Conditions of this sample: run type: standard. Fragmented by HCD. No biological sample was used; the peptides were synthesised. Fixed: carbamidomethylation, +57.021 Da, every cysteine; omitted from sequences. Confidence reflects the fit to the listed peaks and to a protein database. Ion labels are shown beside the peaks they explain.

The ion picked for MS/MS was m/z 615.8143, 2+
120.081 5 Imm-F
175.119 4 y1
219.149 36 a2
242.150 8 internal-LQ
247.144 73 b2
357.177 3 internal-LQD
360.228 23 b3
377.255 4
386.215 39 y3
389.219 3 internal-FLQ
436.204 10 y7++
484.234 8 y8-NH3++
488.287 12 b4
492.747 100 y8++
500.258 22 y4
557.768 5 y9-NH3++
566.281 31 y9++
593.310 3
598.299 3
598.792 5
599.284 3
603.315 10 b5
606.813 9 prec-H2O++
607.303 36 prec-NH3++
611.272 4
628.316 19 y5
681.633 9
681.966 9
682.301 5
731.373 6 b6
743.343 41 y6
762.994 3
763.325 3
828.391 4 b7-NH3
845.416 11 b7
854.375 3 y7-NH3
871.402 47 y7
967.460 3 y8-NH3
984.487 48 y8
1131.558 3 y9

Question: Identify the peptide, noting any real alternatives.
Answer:
- VFLQDQNPNR (99%)

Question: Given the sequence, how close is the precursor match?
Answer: Error -1.0 ppm vs. calculated m/z 615.8149.

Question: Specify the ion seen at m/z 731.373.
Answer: m/z 731.373 is identified as b6, representing the first 6 residues (VFLQDQ), charge 1+.